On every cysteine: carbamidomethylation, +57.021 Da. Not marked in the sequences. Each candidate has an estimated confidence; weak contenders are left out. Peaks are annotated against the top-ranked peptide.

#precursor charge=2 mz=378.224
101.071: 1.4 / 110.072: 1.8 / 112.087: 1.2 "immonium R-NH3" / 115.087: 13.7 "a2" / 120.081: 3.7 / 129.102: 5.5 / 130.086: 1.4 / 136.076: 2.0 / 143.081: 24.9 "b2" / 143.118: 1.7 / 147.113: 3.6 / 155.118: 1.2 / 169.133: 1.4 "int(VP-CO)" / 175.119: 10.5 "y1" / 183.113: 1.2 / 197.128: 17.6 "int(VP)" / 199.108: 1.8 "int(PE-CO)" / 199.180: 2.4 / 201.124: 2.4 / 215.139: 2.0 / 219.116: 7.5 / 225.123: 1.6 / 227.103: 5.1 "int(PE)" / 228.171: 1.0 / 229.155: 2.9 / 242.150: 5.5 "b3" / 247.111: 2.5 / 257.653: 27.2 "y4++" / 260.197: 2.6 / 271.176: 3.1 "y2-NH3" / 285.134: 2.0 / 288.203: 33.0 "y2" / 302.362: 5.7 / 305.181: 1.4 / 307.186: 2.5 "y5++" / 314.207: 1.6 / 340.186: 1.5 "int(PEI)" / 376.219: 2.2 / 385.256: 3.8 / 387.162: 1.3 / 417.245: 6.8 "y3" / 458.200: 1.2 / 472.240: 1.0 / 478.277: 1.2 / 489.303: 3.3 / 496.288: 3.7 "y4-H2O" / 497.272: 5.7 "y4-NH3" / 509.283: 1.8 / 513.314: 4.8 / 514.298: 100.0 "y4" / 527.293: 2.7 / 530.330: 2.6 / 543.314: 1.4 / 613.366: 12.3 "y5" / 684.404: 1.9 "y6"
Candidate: AAVPEIR
Confidence in the match: confident, 99%
PTMs: none; Share of listed intensity explained: 76%; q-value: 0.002; Observed mass: 754.433 Da

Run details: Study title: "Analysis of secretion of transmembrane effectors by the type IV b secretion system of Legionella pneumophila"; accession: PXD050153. The specimen is from Legionella pneumophila. The digestion used trypsin. The mass spectrometer used was Q Exactive, with HCD as the fragmentation method.